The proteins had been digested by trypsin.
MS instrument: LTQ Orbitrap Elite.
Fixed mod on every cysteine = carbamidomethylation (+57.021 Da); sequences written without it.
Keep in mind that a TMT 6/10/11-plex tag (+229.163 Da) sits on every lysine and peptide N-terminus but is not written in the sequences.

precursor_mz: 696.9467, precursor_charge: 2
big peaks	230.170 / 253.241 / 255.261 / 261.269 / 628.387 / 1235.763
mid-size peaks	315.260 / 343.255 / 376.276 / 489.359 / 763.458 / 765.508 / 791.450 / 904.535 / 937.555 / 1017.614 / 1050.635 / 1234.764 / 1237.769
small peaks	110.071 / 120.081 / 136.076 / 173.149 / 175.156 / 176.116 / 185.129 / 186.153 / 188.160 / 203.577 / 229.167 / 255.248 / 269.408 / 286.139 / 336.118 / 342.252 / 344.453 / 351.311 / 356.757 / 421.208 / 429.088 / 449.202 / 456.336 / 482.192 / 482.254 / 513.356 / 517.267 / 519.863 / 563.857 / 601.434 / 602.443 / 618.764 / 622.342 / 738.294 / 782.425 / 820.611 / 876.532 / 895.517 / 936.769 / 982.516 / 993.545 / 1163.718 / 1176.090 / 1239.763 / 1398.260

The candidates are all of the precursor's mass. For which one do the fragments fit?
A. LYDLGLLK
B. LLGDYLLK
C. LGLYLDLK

B = LLGDYLLK.

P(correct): 99%
Peak identities: 136.076: imm Y; 230.170: tag ion; 286.139: internal-LGD; 315.260: a1; 336.118: internal-GDY; 343.255: b1; 376.276: y1; 449.202: internal-LGDY; 456.336: b2; 489.359: y2; 513.356: b3; 602.443: y3; 628.387: b4; 763.458: a5; 765.508: y4; 791.450: b5; 904.535: b6; 937.555: y6; 1017.614: b7; 1050.635: y7